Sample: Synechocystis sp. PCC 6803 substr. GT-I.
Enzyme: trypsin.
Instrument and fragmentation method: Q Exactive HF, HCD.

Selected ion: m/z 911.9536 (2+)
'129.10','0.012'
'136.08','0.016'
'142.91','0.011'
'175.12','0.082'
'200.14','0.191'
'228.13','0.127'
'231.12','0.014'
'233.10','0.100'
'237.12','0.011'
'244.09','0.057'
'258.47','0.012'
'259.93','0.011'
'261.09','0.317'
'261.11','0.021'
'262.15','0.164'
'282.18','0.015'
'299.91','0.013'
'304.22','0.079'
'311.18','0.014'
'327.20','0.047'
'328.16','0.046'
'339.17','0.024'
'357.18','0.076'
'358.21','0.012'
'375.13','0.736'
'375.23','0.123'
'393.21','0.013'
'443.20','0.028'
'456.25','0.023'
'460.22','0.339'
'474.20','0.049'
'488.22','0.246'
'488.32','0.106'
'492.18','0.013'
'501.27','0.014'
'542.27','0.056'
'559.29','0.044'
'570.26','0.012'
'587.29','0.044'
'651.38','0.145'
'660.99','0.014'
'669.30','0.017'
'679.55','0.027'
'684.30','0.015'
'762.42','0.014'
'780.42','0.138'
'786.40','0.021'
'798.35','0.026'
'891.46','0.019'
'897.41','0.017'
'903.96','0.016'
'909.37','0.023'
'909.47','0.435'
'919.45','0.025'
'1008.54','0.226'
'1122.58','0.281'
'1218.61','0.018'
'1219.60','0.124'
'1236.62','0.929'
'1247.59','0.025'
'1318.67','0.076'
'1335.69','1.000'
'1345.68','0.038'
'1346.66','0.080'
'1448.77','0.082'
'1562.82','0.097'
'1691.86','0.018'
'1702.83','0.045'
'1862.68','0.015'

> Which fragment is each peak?
136.08 (immonium Y), 175.12 (y1), 200.14 (int NI-28), 228.13 (int NI), 233.10 (a2), 244.09 (int EN), 261.09 (b2), 262.15 (y2), 327.20 (int NIV), 328.16 (int VNN), 339.17 (int ENI-18), 357.18 (int ENI), 375.13 (b3), 375.23 (y3), 456.25 (int ENIV), 460.22 (a4), 488.22 (b4), 488.32 (y4), 559.29 (a5), 570.26 (b5-17), 587.29 (b5), 651.38 (y5), 684.30 (b6-17), 762.42 (y6-18), 780.42 (y6), 798.35 (b7-17), 891.46 (y7-18), 897.41 (b8-17), 909.47 (y7), 1008.54 (y8), 1122.58 (y9), 1218.61 (y10-18), 1219.60 (y10-17), 1236.62 (y10), 1318.67 (y11-17), 1335.69 (y11), 1448.77 (y12), 1562.82 (y13), 1691.86 (y14)

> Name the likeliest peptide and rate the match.
MENIVNNVEEYLLSR (prob. 0.99)

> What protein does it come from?
Ssl1918 protein (ssl1918, P73031), residues 8 to 22.